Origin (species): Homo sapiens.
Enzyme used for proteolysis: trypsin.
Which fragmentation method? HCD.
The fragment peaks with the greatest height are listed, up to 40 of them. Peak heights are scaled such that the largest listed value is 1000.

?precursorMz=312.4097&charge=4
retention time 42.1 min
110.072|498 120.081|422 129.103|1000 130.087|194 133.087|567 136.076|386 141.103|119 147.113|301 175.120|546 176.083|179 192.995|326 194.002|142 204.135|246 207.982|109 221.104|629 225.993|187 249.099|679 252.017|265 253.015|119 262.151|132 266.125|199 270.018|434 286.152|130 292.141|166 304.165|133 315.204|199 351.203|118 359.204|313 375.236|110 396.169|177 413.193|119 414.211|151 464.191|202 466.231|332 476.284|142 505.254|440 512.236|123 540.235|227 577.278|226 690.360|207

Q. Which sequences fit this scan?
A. QHPGHLLC[Carbamidomethyl]ER [near certain, 99%]

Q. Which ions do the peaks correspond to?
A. 175.12 is y1+, 304.17 is y2+, 464.19 is y3+, 577.28 is y4+, 690.36 is y5+, 414.21 is y6++, 266.13 is b2+, 286.15 is y2-H2O+, 249.10 is b2-NH3+, 540.24 is b5-NH3+, 292.14 is int. HPG, 110.07 is H immonium

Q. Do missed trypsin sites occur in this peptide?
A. None.